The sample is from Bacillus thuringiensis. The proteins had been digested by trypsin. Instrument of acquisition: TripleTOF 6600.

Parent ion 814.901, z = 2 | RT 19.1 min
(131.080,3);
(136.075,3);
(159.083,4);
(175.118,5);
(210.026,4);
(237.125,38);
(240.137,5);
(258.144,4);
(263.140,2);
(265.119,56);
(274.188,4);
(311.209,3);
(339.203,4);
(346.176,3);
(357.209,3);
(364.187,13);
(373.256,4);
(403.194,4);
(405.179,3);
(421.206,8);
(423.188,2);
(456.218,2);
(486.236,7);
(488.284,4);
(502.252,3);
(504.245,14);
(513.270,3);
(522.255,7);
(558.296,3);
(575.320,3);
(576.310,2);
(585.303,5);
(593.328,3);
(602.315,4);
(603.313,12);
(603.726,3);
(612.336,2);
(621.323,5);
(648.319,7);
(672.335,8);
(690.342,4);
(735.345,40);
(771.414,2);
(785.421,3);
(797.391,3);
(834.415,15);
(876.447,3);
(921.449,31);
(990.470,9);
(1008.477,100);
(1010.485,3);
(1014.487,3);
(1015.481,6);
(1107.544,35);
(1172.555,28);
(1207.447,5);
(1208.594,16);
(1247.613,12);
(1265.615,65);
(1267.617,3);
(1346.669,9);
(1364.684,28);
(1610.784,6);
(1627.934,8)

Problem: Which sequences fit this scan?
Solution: TYVGTVSSVSC(+57.02)DVVR [99%]

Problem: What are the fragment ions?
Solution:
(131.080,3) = n/a;
(136.075,3) = imm(Y);
(159.083,4) = n/a;
(175.118,5) = y1;
(210.026,4) = n/a;
(237.125,38) = a2;
(240.137,5) = int VGT-H2O;
(258.144,4) = int VGT;
(263.140,2) = int YV;
(265.119,56) = b2;
(274.188,4) = y2;
(311.209,3) = n/a;
(339.203,4) = n/a;
(346.176,3) = b3-H2O;
(357.209,3) = n/a;
(364.187,13) = b3;
(373.256,4) = y3;
(403.194,4) = b4-H2O;
(405.179,3) = n/a;
(421.206,8) = b4;
(423.188,2) = n/a;
(456.218,2) = n/a;
(486.236,7) = n/a;
(488.284,4) = y4;
(502.252,3) = n/a;
(504.245,14) = b5-H2O;
(513.270,3) = n/a;
(522.255,7) = b5;
(558.296,3) = n/a;
(575.320,3) = n/a;
(576.310,2) = n/a;
(585.303,5) = n/a;
(593.328,3) = a6;
(602.315,4) = n/a;
(603.313,12) = b6-H2O;
(603.726,3) = n/a;
(612.336,2) = n/a;
(621.323,5) = b6;
(648.319,7) = y5;
(672.335,8) = n/a;
(690.342,4) = b7-H2O;
(735.345,40) = y6;
(771.414,2) = n/a;
(785.421,3) = n/a;
(797.391,3) = n/a;
(834.415,15) = y7;
(876.447,3) = b9-H2O;
(921.449,31) = y8;
(990.470,9) = y9-H2O;
(1008.477,100) = y9;
(1010.485,3) = n/a;
(1014.487,3) = n/a;
(1015.481,6) = n/a;
(1107.544,35) = y10;
(1172.555,28) = n/a;
(1207.447,5) = n/a;
(1208.594,16) = y11;
(1247.613,12) = y12-H2O;
(1265.615,65) = y12;
(1267.617,3) = n/a;
(1346.669,9) = y13-H2O;
(1364.684,28) = y13;
(1610.784,6) = n/a;
(1627.934,8) = n/a

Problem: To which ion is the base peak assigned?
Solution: Peak m/z 1008.477 -> y9: the last 9 residues (SSVSCDVVR), charge 1+.

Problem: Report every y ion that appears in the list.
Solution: y1, y2, y3, y4, y5, y6, y7, y8, y9, y10, y11, y12 and y13.

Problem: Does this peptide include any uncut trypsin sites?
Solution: Missed cleavages: none.

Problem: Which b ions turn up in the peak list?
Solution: b2, b3, b4, b5 and b6.